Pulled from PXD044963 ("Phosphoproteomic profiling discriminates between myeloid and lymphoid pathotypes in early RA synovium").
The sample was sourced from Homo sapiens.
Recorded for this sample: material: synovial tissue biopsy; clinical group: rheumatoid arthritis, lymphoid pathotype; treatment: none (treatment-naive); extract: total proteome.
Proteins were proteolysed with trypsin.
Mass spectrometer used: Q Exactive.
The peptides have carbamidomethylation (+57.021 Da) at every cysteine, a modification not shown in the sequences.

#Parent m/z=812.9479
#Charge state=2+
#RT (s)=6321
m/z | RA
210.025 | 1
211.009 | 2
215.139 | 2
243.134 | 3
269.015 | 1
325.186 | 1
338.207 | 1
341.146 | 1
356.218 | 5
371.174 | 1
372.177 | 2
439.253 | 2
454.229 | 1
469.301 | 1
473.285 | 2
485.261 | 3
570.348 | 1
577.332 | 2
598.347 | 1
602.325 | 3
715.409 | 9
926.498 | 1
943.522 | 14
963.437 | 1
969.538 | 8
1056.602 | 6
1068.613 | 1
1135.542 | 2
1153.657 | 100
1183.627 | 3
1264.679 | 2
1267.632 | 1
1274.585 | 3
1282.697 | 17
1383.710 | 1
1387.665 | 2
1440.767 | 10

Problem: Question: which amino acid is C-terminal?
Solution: R, that is, arginine.

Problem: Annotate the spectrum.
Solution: 215.139 -> int. LE-CO; 243.134 -> int. LE; 325.186 -> b4-H2O+; 439.253 -> int. PLEV; 454.229 -> b5-H2O+; 473.285 -> y4+; 577.332 -> y10++; 602.325 -> y5+; 715.409 -> y6+; 926.498 -> y8-NH3+; 943.522 -> y8+; 1056.602 -> y9+; 1153.657 -> y10+; 1264.679 -> y11-H2O+; 1282.697 -> y11+; 1440.767 -> y13+

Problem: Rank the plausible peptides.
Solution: LAGTQ(deam)PLEVLEAVQR (99%)

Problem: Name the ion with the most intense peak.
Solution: The identity of the m/z 1153.657 peak is y10+: the last 10 residues (PLEVLEAVQR), charge 1+.

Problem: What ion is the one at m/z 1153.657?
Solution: m/z: 1153.657 | Ion: y10+ | Description: the last 10 residues (PLEVLEAVQR), charge 1+

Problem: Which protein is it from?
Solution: Ubiquitin-like modifier-activating enzyme 1 (UBA1, P22314), residues 679 to 693.